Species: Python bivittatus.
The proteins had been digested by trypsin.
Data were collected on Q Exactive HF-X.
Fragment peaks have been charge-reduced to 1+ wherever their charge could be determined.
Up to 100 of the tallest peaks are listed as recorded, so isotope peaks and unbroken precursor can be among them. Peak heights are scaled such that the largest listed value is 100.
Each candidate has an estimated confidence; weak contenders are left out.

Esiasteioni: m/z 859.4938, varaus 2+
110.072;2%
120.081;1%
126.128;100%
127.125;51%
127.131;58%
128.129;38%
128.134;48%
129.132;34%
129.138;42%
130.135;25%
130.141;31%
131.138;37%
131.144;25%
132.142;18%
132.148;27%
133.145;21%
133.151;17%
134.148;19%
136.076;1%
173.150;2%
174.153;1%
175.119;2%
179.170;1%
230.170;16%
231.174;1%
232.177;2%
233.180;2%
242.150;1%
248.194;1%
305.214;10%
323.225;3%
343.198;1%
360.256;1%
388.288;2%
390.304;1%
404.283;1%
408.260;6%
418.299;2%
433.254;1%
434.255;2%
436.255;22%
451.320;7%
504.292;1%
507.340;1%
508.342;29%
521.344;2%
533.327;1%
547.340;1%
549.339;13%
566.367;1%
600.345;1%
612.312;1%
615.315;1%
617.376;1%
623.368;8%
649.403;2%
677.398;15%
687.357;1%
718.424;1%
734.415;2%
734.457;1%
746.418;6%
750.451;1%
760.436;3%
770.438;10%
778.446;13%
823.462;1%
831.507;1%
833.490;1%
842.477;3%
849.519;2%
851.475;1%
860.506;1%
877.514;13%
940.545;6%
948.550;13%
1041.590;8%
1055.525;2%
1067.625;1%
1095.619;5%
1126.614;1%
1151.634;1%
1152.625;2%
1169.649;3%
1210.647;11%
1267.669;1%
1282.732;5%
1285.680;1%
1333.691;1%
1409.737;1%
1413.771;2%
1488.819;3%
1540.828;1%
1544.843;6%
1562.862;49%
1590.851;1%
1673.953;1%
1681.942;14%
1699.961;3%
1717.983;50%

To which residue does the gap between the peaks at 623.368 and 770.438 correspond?
Peak-to-peak difference 147.070; matches phenylalanine (F), residue mass 147.068.

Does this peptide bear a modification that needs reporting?
Yes. On the peptide: a TMTpro tag on the N-terminus and a TMTpro tag on K10.

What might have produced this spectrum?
{"[TMTpro]-MLQTVAFDGK[TMTpro]": 0.99}

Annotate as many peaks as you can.
imm. F: 120.081
tag reporter: 126.128
tag reporter: 127.125
tag reporter: 127.131
tag reporter: 128.129
tag reporter: 128.134
tag reporter: 129.132
tag reporter: 129.138
tag reporter: 130.135
tag reporter: 130.141
tag reporter: 131.138
tag reporter: 131.144
tag reporter: 132.142
tag reporter: 132.148
tag reporter: 133.145
tag reporter: 133.151
tag reporter: 134.148
LQ internal: 242.150
tag ion: 305.214
LQT internal: 343.198
a1: 408.260
b1: 436.255
y1: 451.320
y2: 508.342
a2: 521.344
b2: 549.339
y3: 623.368
a3: 649.403
b3: 677.398
a4: 750.451
b4-H2O: 760.436
y4: 770.438
b4: 778.446
y5-H2O: 823.462
a5: 849.519
b5: 877.514
y6: 940.545
b6: 948.550
y7: 1041.590
a7: 1067.625
b7: 1095.619
y8-H2O: 1151.634
y8-NH3: 1152.625
y8: 1169.649
b8: 1210.647
b9: 1267.669
y9: 1282.732
prec: 1717.983

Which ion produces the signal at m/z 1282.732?
The ion y9 gives the peak at m/z 1282.732; it corresponds to the last 9 residues (LQTVAFDGK), charge 1+.

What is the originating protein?
Myosin heavy chain, cardiac muscle isoform isoform X3 (LOC103050634, A0A9F2QWV4), residues 112 to 121.